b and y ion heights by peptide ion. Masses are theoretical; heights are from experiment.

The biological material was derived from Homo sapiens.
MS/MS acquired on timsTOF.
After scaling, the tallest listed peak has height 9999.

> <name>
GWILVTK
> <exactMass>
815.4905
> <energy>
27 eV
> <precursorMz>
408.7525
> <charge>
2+
'244.108': 4384 = b2
'248.160': 3449 = y2
'347.229': 4035 = y3
'460.313': 5146 = y4
'573.397': 9999 = y5
//

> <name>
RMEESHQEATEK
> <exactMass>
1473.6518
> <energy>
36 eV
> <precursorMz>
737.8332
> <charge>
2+
'276.155': 7016 = y2
'377.203': 5615 = y3
'448.240': 7280 = y4
'546.234': 6401 = b4
'577.283': 3244 = y5
'770.325': 9472 = b6
'929.432': 9999 = y8
'1199.511': 3071 = b10
//

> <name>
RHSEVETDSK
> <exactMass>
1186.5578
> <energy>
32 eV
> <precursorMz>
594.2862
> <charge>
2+
'349.172': 9730 = y3
'450.219': 9999 = y4
'579.262': 7065 = y5
'609.310': 7065 = b5
'738.353': 7734 = b6
'894.405': 6264 = y8
'954.428': 8266 = b8
//

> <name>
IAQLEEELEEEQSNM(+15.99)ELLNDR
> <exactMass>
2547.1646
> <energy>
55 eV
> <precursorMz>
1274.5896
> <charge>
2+
'290.146': 8022 = y2
'404.189': 7289 = y3
'517.273': 9999 = y4
'555.314': 3332 = b5
'630.357': 7084 = y5
'759.400': 3542 = y6
'813.399': 5102 = b7
'906.435': 5102 = y7
'926.483': 6039 = b8
'1020.478': 3750 = y8
'1055.526': 8334 = b9
'1107.510': 3020 = y9
'1184.568': 1250 = b10
'1235.568': 4062 = y10
'1364.611': 9789 = y11
'1493.654': 3437 = y12
//